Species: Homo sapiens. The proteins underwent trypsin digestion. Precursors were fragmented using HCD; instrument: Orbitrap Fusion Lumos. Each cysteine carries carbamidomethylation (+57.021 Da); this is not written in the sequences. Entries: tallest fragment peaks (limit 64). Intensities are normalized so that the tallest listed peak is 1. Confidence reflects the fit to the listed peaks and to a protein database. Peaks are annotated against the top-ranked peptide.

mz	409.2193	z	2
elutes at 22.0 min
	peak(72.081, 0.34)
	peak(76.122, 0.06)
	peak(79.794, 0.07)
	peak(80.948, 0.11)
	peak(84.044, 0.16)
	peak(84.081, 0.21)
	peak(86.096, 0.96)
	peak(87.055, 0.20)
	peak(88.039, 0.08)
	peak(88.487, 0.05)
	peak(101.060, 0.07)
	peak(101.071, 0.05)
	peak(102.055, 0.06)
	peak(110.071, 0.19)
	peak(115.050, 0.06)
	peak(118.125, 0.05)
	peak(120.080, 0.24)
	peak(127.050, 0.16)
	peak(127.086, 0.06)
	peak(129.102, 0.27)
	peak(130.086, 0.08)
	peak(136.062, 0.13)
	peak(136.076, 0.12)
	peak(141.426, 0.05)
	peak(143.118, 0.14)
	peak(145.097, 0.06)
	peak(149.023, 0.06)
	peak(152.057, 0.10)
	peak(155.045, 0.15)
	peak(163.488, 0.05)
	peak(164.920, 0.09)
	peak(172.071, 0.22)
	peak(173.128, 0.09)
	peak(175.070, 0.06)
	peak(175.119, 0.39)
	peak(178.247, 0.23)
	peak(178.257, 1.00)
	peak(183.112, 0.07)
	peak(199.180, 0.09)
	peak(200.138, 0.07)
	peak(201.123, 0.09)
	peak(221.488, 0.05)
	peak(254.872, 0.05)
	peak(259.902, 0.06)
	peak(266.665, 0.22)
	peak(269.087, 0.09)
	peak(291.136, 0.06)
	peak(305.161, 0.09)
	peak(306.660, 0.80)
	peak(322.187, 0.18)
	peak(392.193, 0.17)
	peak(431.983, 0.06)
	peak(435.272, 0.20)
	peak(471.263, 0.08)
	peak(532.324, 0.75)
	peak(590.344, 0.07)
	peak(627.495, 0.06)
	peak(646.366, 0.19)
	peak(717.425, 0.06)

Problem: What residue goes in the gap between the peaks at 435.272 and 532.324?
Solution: They sit 97.052 apart, and that matches proline (P) (residue mass 97.053).

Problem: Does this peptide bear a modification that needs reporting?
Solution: None.

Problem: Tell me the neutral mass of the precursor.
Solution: It comes to 816.424 Da, via (m/z − 1.00728) × 2.

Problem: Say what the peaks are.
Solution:
y1: 175.119
y2: 322.187
y3: 435.272
y4: 532.324
y4^2+: 266.665
y5: 646.366
b2: 172.071
y2-NH3: 305.161
b2-NH3: 155.045
b3-NH3: 269.087
imm. L/I: 86.096
imm. N: 87.055
imm. F: 120.080

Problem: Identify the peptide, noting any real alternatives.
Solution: GNNPIFR (99%)